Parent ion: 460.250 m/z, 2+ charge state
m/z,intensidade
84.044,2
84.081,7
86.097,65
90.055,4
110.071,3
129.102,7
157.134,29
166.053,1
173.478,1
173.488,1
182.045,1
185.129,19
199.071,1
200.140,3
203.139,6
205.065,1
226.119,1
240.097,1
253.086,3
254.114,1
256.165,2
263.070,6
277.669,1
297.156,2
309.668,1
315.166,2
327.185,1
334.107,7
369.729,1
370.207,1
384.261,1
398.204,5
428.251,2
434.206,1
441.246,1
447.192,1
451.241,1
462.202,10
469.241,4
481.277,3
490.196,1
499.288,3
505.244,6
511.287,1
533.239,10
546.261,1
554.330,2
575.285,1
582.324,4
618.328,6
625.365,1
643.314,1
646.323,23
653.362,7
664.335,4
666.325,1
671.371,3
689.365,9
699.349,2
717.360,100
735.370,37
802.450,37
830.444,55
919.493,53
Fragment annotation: 90.055 -> y1 +A, 203.139 -> y2 +L, 664.335 -> y6, 735.370 -> y7 +A, 185.129 -> b2 +AL, 256.165 -> b3 +A, 384.261 -> b4 +K, 499.288 -> b5 +D, 646.323 -> b6 +M(ox), 717.360 -> b7 +A, 830.444 -> b8 +L, 671.371 -> y7-CH4SO, 481.277 -> b5-H2O, 582.324 -> b6-CH4SO, 653.362 -> b7-CH4SO, 699.349 -> b7-H2O, 157.134 -> a2, 618.328 -> a6, 689.365 -> a7, 802.450 -> a8, 428.251 -> precursor-CH4SO^2, 451.241 -> precursor-H2O^2, 919.493 -> precursor, 200.140 -> internal AK, 263.070 -> internal DM(ox), 315.166 -> internal AKD, 334.107 -> internal DM(ox)A, 447.192 -> internal DM(ox)AL, 462.202 -> internal AKDM(ox), 84.081 -> imm K-NH3, 86.097 -> imm L/I
Peptide: ALAKDM(ox)ALA
Posterior probability: 99%
Formula: C39H70N10O13S
Intensity explained: 88%
Organism: Homo sapiens
Precursor neutral mass: 918.485 Da
Stretches of unproven order: A1-L2

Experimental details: Sampled organism(s): Homo sapiens. Sample conditions: run type: fraction series; strain: SK-N-MC expressing HLA-A*02:01; material: cells; health: Ewing sarcoma; treatment: untreated; extract: HLA class I peptides (bb7.2 immunoprecipitation); fraction: 7. Digestion protocol: none (no protease). The instrument was Orbitrap Fusion.